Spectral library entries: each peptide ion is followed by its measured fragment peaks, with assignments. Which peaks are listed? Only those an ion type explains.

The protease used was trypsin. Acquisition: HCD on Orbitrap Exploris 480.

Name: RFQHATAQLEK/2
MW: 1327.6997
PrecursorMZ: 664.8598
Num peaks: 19
112.088 146 Imm-R-NH3
129.103 247 y1-H2O
130.087 115 y1-NH3
147.114 246 y1
258.148 177 y2-H2O
276.159 150 y2
389.241 196 y3
470.745 999 b8++
527.291 315 b9++
569.291 146 b4
583.288 119 b10-NH3++
591.807 236 b10++
640.336 173 b5
656.350 382 precursor-NH3++
812.427 273 b7
940.486 334 b8
1025.561 133 y9
1053.570 218 b9
1182.615 262 b10
Probability correct: 99%

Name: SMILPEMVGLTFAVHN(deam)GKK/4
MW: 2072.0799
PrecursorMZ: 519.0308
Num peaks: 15
104.054 632 Imm-M
120.082 430 Imm-F
129.103 499 y1-H2O
191.087 462 a2
219.082 466 b2
332.163 551 b3
445.250 449 b4
447.261 544 y4
451.251 378 y8++
501.777 583 y9++
584.314 595 y5
586.831 999 y11++
671.349 472 b6
754.423 541 y7
1002.546 383 y9
Probability correct: 95%

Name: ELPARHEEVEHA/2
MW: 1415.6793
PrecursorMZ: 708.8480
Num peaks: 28
110.071 601 Imm-H
209.104 94 y2-H2O
215.139 256 a2
227.115 617 y2
249.097 60 internal HE-H2O
267.108 76 internal HE
338.144 86 y3-H2O
356.159 225 y3
455.223 71 y4
481.741 61 b8++
522.268 66 b9-H2O++
567.329 80 b5
579.275 99 y10-NH3++
584.273 72 y5
586.791 62 b10-H2O++
587.784 797 y10++
595.794 244 b10++
644.330 304 y11++
655.312 114 b11-H2O++
664.324 517 b11++
699.842 956 precursor-H2O++
833.429 112 b7
962.477 204 b8
1061.543 320 b9
1172.581 121 b10-H2O
1173.552 74 b10-NH3
1174.557 184 y10
1190.579 999 b10
Probability correct: 99%

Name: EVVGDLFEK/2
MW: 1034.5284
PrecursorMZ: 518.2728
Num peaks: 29
102.055 50 a1
120.081 34 Imm-F
129.102 63 y1-H2O
130.087 22 y1-NH3
147.113 66 y1
157.098 26 internal VG
201.124 552 a2
211.108 79 b2-H2O
229.119 179 b2
258.146 59 y2-H2O
261.159 15 internal LF
272.125 77 internal VGD
276.156 84 y2
277.119 26 internal FE
286.140 80 internal GDL
310.176 52 b3-H2O
357.214 16 a4
385.208 21 b4
404.217 96 y7++
423.224 148 y3
433.211 43 internal GDLF
482.223 41 b5-H2O
536.309 195 y4
651.336 112 y5
690.345 19 y6-H2O
708.357 999 y6
789.411 17 y7-H2O
807.426 670 y7
906.497 18 y8
Probability correct: 99%

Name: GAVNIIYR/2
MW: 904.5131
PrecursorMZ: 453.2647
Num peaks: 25
101.071 145 a2
129.066 94 b2
136.076 29 Imm-Y
143.117 39 internal AV-CO
171.113 23 internal AV
175.119 145 y1
200.139 54 a3
214.119 140 internal VN
228.134 146 b3
282.679 17 y4++
285.157 21 internal AVN
321.157 34 y2-NH3
327.205 21 internal VNI
338.182 219 y2
341.220 23 internal NII
342.177 58 b4
434.242 22 y3-NH3
438.237 27 b5-NH3
451.267 504 y3
455.260 25 b5
564.351 414 y4
661.368 105 y5-NH3
678.394 999 y5
760.438 48 y6-NH3
777.464 202 y6
Probability correct: 99%